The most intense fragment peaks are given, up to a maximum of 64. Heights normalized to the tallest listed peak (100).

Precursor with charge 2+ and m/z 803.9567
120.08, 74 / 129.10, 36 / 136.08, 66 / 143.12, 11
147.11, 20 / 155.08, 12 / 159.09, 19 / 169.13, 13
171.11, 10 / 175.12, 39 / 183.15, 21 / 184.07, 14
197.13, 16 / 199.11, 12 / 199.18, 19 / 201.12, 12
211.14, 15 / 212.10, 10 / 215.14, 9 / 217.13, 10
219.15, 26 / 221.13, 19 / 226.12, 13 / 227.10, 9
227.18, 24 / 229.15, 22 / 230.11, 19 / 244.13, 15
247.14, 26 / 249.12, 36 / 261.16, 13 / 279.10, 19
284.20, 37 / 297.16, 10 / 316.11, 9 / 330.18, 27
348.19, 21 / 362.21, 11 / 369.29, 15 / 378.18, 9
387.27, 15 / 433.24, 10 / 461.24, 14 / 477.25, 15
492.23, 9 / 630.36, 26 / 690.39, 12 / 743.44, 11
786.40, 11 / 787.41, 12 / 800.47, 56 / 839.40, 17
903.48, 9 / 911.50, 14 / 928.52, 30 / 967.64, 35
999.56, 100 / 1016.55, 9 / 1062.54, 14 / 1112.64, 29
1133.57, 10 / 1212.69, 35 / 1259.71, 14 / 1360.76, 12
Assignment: VFTFIAQGLGADVLR
Probability correct: 99%
Elemental formula: C75H119N19O20; Theoretical neutral mass: 1605.8879 Da; Matched intensity: 49%; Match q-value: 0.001; Measured neutral mass: 1605.899 Da; Order not fixed by the main ion series: V1-F2, G10-D12, V13-L14
Annotated peaks:
120.08, 74 immonium F / 129.10, 36 ? / 136.08, 66 ? / 143.12, 11 int. GL-CO
147.11, 20 ? / 155.08, 12 ? / 159.09, 19 ? / 169.13, 13 ?
171.11, 10 int. GL / 175.12, 39 y1 / 183.15, 21 ? / 184.07, 14 ?
197.13, 16 ? / 199.11, 12 ? / 199.18, 19 ? / 201.12, 12 ?
211.14, 15 ? / 212.10, 10 ? / 215.14, 9 ? / 217.13, 10 ?
219.15, 26 a2 / 221.13, 19 int. FT-CO / 226.12, 13 ? / 227.10, 9 ?
227.18, 24 ? / 229.15, 22 ? / 230.11, 19 ? / 244.13, 15 ?
247.14, 26 b2 / 249.12, 36 int. FT / 261.16, 13 int. FI / 279.10, 19 ?
284.20, 37 ? / 297.16, 10 ? / 316.11, 9 ? / 330.18, 27 b3-H2O
348.19, 21 b3 / 362.21, 11 int. TFI / 369.29, 15 ? / 378.18, 9 ?
387.27, 15 y3 / 433.24, 10 int. TFIA / 461.24, 14 ? / 477.25, 15 b4-H2O
492.23, 9 ? / 630.36, 26 y6 / 690.39, 12 ? / 743.44, 11 y7
786.40, 11 ? / 787.41, 12 ? / 800.47, 56 y8 / 839.40, 17 ?
903.48, 9 ? / 911.50, 14 y9-NH3 / 928.52, 30 y9 / 967.64, 35 ?
999.56, 100 y10 / 1016.55, 9 b10-H2O / 1062.54, 14 ? / 1112.64, 29 y11
1133.57, 10 ? / 1212.69, 35 ? / 1259.71, 14 y12 / 1360.76, 12 y13

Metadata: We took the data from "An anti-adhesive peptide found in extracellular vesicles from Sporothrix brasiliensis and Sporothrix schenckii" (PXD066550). Sampled organism(s): Sporothrix sp. Cleavage enzyme: trypsin. These are HCD spectra acquired on Orbitrap Exploris 480.